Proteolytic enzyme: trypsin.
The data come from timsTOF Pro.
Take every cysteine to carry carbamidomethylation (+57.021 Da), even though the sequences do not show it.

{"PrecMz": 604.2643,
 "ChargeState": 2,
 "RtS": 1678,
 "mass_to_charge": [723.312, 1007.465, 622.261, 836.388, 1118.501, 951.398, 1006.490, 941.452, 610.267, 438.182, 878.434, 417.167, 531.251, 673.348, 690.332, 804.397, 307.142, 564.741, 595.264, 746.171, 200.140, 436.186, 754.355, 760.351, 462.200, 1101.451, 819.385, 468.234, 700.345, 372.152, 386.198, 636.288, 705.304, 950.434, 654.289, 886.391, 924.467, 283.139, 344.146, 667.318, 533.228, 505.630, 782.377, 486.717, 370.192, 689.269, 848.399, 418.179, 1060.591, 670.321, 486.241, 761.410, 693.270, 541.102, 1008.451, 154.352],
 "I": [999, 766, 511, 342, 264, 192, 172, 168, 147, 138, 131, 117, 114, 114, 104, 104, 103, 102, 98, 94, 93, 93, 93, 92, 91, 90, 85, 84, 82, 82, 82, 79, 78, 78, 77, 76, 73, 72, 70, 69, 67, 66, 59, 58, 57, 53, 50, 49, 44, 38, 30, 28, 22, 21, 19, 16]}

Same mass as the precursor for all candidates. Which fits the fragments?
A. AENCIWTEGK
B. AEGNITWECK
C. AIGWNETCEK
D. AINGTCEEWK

Answer: B

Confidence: 0.90
Fragment assignments:
723.312  y5+
1007.465  y8+
622.261  y4+
836.388  y6+
1118.501  y9-H2O+
307.142  y2+
595.264  p-H2O++
436.186  y3+
754.355  b7-H2O+
819.385  y6-NH3+
372.152  b4+
705.304  y5-H2O+
950.434  y7+
418.179  y3-H2O+